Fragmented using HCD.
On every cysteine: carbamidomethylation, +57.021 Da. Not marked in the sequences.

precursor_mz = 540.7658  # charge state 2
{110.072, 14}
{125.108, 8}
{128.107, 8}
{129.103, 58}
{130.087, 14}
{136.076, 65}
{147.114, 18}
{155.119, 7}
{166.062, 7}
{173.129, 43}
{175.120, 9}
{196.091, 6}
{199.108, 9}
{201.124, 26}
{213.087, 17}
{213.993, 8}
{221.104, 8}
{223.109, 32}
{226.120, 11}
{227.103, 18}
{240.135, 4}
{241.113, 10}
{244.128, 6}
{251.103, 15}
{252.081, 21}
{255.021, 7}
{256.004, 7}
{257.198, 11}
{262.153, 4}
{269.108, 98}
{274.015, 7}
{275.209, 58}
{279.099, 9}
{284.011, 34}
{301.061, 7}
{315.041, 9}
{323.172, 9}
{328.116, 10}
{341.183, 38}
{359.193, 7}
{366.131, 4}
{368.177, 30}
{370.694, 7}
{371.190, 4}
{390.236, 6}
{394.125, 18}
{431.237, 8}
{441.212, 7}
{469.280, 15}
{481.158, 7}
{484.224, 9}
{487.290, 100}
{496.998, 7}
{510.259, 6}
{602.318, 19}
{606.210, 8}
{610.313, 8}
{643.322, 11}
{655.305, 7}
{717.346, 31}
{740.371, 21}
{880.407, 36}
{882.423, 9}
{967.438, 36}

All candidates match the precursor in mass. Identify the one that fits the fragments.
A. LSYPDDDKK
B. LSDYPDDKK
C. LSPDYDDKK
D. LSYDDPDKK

Select D (LSYDDPDKK).

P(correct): 0.99
Fragment ions:
- y1, 147.114
- y2, 275.209
- y3, 390.236
- y4, 487.290
- y5, 602.318
- y6, 717.346
- y7, 880.407
- y8, 967.438
- y8++, 484.224
- b2, 201.124
- y1-H2O, 129.103
- y1-NH3, 130.087
- y2-H2O, 257.198
- y4-H2O, 469.280
- a2, 173.129
- int(DP), 213.087
- int(SY-CO), 223.109
- int(DK), 244.128
- int(SY), 251.103
- int(YD), 279.099
- int(DDP), 328.116
- int(PDK), 341.183
- int(SYD), 366.131
- int(YDD), 394.125
- int(SYDD), 481.158
- Y immonium, 136.076